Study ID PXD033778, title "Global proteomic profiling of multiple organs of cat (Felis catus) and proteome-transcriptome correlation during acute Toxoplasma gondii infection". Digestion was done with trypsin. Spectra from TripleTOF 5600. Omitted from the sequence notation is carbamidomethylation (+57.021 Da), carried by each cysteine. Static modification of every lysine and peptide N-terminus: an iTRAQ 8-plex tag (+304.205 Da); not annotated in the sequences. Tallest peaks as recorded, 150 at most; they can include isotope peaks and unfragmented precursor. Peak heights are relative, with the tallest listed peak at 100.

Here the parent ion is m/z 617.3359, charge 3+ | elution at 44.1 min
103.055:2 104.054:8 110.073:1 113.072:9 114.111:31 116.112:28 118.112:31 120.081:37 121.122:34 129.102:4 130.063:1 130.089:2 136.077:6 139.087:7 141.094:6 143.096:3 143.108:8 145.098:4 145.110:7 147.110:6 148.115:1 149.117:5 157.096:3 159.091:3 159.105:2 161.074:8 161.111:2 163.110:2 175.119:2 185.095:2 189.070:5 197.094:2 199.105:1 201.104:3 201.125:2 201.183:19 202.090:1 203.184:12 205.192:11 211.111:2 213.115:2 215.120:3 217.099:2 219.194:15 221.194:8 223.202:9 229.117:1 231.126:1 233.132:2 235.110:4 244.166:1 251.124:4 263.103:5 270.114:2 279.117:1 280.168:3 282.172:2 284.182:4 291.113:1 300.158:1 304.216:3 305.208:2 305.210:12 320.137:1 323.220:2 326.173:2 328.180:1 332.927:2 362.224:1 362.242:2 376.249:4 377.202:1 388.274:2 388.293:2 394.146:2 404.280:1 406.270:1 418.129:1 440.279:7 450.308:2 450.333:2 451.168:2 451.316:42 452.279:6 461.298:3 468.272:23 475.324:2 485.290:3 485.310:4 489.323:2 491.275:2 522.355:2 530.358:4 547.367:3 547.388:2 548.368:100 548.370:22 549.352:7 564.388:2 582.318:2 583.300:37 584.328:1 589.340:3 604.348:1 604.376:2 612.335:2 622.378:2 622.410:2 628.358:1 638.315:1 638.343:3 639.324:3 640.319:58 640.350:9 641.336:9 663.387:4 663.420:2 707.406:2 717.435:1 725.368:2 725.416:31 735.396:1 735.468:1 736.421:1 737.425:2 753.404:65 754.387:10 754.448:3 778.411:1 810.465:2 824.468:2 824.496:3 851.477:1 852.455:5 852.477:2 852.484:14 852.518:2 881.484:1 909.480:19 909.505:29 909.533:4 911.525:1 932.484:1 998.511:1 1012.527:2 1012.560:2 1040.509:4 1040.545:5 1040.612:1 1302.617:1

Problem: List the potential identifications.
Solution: {"YDGLVGMFDPK": "99%"}

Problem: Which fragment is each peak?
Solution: 104.054 -> imm(M); 114.111 -> reporter; 116.112 -> reporter; 118.112 -> reporter; 121.122 -> reporter; 136.077 -> imm(Y); 305.210 -> cleaved tag; 440.279 -> a1; 451.316 -> y1; 468.272 -> b1; 530.358 -> y2-H2O; 548.370 -> y2; 583.300 -> b2; 612.335 -> a3; 640.319 -> b3; 663.387 -> y3; 735.396 -> b4-H2O; 753.404 -> b4; 810.465 -> y4; 852.484 -> b5; 909.505 -> b6; 998.511 -> y6; 1040.545 -> b7; 1302.617 -> b9